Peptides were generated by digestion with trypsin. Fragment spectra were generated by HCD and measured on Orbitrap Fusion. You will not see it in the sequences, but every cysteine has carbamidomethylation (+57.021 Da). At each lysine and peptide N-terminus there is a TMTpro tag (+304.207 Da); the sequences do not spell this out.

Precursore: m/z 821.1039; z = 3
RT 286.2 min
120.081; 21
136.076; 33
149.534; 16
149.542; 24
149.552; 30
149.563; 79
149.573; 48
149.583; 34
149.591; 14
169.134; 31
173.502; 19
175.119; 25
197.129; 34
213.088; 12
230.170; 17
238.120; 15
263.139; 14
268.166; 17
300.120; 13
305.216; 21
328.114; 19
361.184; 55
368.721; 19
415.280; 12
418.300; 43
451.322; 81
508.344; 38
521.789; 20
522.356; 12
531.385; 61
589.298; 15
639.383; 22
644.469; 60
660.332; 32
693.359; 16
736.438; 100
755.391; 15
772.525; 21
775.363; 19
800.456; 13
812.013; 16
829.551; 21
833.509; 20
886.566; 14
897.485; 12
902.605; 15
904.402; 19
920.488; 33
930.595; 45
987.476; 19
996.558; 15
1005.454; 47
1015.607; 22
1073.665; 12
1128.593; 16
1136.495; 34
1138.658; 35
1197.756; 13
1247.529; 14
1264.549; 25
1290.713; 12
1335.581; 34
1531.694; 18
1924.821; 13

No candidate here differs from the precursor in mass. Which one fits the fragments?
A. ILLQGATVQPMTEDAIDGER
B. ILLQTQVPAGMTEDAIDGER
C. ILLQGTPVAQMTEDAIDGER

C, which is ILLQGTPVAQMTEDAIDGER. Ion types: b and y; matched: 13 for A, 14 for B and 18 for C.

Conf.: firm
Peak labels:
531.39 b2+
644.47 b3+
361.18 y3+
1005.45 y9+
930.60 b6+
418.30 b1+
1136.50 y10+
1335.58 y12+
660.33 y6+
175.12 y1+
1264.55 y11+
829.55 b5+
305.22 tag ion
772.53 b4+
775.36 y7+
904.40 y8+
1531.69 y14+
268.17 internal PVA
902.61 a6+
589.30 y5+
1247.53 y11-NH3+
1197.76 b9+